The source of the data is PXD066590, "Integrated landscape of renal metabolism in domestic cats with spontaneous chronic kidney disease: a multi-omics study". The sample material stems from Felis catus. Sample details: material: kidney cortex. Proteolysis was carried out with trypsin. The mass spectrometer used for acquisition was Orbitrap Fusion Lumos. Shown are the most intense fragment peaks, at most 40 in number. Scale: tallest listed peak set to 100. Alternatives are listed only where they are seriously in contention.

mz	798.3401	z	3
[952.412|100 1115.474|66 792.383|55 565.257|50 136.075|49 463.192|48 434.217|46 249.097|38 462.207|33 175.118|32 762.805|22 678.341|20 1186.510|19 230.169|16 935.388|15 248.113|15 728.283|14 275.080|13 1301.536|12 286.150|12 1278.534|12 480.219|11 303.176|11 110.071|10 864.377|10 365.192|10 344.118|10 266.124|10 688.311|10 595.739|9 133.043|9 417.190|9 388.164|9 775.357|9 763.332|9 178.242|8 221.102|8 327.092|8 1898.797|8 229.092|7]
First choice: QHVDPEGTGGNDAYC(+57.02)NLMMQR (almost certain, 99%)
Elemental formula: C96H149N31O35S3 | Residues whose order the peaks leave open: Q1-H2, P5-G7, G9-N11
Annotated peaks:
| m/z | ion |
|---|---|
| 110.071 | imm H |
| 133.043 | imm C(cam) |
| 136.075 | imm Y |
| 175.118 | y1 |
| 229.092 | int GGN |
| 248.113 | b2-H2O |
| 249.097 | b2-NH3 |
| 266.124 | b2 |
| 275.080 | int C(+57.02)N |
| 286.150 | y2-NH3 |
| 303.176 | y2 |
| 344.118 | int GGND |
| 365.192 | b3 |
| 388.164 | int C(+57.02)NL |
| 417.190 | y3-NH3 |
| 434.217 | y3 |
| 462.207 | b4-H2O |
| 463.192 | b4-NH3 |
| 480.219 | b4 |
| 565.257 | y4 |
| 595.739 | b12-NH3^2 |
| 678.341 | y5 |
| 763.332 | b7 |
| 775.357 | y6-NH3 |
| 792.383 | y6 |
| 864.377 | b8 |
| 935.388 | y7-NH3 |
| 952.412 | y7 |
| 1115.474 | y8 |
| 1186.510 | y9 |
| 1278.534 | b13 |
| 1301.536 | y10 |